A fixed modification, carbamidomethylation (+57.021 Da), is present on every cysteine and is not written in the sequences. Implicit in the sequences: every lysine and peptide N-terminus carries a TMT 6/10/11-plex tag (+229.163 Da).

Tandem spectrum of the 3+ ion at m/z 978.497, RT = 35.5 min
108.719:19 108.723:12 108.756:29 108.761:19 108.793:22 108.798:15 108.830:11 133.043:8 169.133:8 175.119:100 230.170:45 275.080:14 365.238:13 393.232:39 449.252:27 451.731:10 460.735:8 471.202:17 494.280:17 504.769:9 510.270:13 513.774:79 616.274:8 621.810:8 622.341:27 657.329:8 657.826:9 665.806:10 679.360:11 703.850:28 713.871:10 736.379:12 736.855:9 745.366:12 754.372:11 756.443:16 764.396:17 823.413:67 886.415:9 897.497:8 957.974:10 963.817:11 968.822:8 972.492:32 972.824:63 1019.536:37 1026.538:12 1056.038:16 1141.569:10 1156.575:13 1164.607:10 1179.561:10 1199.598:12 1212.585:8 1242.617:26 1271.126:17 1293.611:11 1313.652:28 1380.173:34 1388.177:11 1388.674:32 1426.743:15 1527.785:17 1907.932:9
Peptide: YTQGGSPVCNLTLATDESYKDR (prob. 99%)
Calculated monoisotopic mass: 2932.4642 Da; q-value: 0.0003; Protein match: Single-stranded DNA-binding protein (DQK91_13305, A0A6P1ZJ08)
Fragment assignments:
| m/z | ion |
|---|---|
| 175.119 | y1 |
| 897.497 | y5 |
| 449.252 | y5²⁺ |
| 1026.538 | y6 |
| 513.774 | y6²⁺ |
| 1141.569 | y7 |
| 1242.617 | y8 |
| 621.810 | y8²⁺ |
| 1313.652 | y9 |
| 657.329 | y9²⁺ |
| 1426.743 | y10 |
| 713.871 | y10²⁺ |
| 1527.785 | y11 |
| 764.396 | y11²⁺ |
| 957.974 | y14²⁺ |
| 1056.038 | y16²⁺ |
| 1156.575 | y19²⁺ |
| 1271.126 | y21²⁺ |
| 393.232 | b1 |
| 494.280 | b2 |
| 622.341 | b3 |
| 679.360 | b4 |
| 736.379 | b5 |
| 823.413 | b6 |
| 1019.536 | b8 |
| 1179.561 | b9 |
| 1293.611 | b10 |
| 1907.932 | b16 |
| 1380.173 | b21²⁺ |
| 504.769 | y6-H2O²⁺ |
| 1388.674 | b11-H2O |
| 365.238 | a1 |
| 972.492 | precursor-H2O³⁺ |
| 972.824 | precursor-NH3³⁺ |
| 275.080 | internal-CN |
| 471.202 | internal-PVCN |
| 133.043 | C(cam) immonium |
| 230.170 | whole tag |
| 657.826 | y9²⁺ isotope |

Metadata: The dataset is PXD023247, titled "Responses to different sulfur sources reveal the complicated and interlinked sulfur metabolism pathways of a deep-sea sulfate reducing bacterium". Source species: Oceanidesulfovibrio marinus. Digestion of the proteins employed trypsin. Data were collected with HCD fragmentation on Q Exactive Plus.